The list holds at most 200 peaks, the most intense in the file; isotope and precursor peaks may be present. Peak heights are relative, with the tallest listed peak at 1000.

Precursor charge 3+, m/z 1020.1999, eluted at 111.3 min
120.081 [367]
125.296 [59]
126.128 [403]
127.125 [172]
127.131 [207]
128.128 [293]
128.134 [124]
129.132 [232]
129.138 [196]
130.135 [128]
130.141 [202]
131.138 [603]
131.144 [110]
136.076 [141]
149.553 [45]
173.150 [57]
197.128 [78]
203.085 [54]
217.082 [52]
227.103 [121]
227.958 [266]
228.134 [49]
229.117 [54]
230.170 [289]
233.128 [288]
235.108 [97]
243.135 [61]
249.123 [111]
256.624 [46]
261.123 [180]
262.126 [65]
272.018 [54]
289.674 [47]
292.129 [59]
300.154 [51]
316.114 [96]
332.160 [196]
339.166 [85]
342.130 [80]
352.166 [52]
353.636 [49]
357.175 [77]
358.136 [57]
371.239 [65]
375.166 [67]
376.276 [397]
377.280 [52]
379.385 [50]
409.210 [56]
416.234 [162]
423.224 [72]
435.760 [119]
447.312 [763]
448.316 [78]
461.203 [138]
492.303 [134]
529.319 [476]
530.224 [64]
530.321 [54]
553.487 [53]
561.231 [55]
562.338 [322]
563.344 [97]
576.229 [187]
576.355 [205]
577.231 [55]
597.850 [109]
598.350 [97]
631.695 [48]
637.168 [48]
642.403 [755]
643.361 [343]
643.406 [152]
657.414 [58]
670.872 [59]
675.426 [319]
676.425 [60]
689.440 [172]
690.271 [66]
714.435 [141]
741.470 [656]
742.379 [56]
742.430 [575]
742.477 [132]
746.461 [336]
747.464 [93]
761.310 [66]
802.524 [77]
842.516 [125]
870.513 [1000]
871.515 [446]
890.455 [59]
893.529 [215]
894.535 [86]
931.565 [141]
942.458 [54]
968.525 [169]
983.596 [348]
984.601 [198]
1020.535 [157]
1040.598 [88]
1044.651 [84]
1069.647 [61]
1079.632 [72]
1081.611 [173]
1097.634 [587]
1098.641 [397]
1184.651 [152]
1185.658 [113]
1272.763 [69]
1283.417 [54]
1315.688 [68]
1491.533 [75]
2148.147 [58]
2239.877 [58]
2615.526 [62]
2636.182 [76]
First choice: (tmt)-DALLVEINPYAEDAMSGFFALDAK(tmt)
Assignment confidence: secure
PTMs: a TMT 6/10/11-plex tag on the N-terminus and a TMT 6/10/11-plex tag on K24; Monoisotopic mass: 3057.5775 Da; Intensity explained: 74%; Bond coverage: 16 of 23; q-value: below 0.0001; Protein: Succinate--CoA ligase [ADP-forming] subunit beta, mitochondrial (ScsbetaA, Q9VHJ8); Residues: 236-259; Organism: Drosophila melanogaster; Neutral mass: 3057.578 Da
Labelled peaks:
- 870.513: b6
- 447.312: y2
- 642.403: b4
- 741.470: b5
- 131.138: tag reporter
- 1097.634: b8
- 529.319: b3
- 871.515: b6+i
- 126.128: tag reporter
- 1098.641: b8+i
- 376.276: y1
- 120.081: imm. F
- 983.596: b7
- 746.461: y5
- 562.338: y3
- 675.426: y4
- 128.128: tag reporter
- 230.170: tag ion
- 233.128: PY-CO internal
- 129.132: tag reporter
- 893.529: y6
- 127.131: tag reporter
- 130.141: tag reporter
- 984.601: b7+i
- 332.160: PYA internal
- 129.138: tag reporter
- 576.229: PYAED internal
- 261.123: PY internal
- 127.125: tag reporter
- 416.234: b2
- 1184.651: y9
- 643.406: b4+i
- 136.076: imm. Y
- 461.203: PYAE internal
- 742.477: b5+i
- 130.135: tag reporter
- 842.516: a6
- 128.134: tag reporter
- 1185.658: y9+i
- 131.144: tag reporter
- 563.344: y3+i
- 235.108: YA internal
- 316.114: AED internal
- 747.464: y5+i
- 1040.598: y7
- 894.535: y6+i
- 339.166: EIN-H2O internal
- 448.316: y2+i
- 357.175: EIN internal
- 1079.632: b8-H2O
- 1315.688: y10
- 375.166: NPY internal
- 262.126: PY internal+i
- 243.135: EI internal
- 1069.647: a8
- 676.425: y4+i
- 292.129: SGF internal
- 657.414: y4-H2O
- 742.379: y12-H2O²⁺
- 577.231: PYAED internal+i
- 203.085: AM internal
- 530.321: b3+i
- 229.117: VE internal
- 352.166: GFF internal
- 377.280: y1+i
- 300.154: ALD internal
- 228.134: IN internal

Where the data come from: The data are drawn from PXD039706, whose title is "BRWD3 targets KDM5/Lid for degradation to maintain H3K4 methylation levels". organism=Drosophila melanogaster. The sample: material: embryos; time: 18-24 h after egg laying; extract: anti-HA immunoprecipitation; mixed conditions: BRWD3-HA IP and Oregon-R control IP, 3 replicates each. The sample was digested using trypsin. These are HCD spectra acquired on Orbitrap Fusion.